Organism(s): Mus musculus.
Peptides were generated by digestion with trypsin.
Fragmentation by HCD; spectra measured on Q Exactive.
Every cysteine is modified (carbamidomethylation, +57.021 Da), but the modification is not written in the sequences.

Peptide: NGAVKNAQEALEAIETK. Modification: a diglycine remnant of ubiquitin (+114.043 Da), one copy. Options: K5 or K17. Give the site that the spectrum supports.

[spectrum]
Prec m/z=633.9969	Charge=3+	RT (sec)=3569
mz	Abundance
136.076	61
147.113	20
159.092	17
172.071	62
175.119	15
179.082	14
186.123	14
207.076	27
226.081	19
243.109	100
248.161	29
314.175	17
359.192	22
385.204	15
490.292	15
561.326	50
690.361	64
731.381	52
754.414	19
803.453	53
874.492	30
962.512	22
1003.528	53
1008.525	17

Localized to K5: NGAVK[+114.0429]NAQEALEAIETK. For y6 at 690.361, y7 at 803.453 and y9 at 1003.528, K5 gives a match and placement on K17 gives none.

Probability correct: 0.99
Peak assignments:
- 147.113: y1
- 248.161: y2
- 490.292: y4
- 561.326: y5
- 690.361: y6
- 803.453: y7
- 874.492: y8
- 1003.528: y9
- 172.071: b2
- 243.109: b3
- 385.204: b7++
- 359.192: y3-H2O
- 226.081: b3-NH3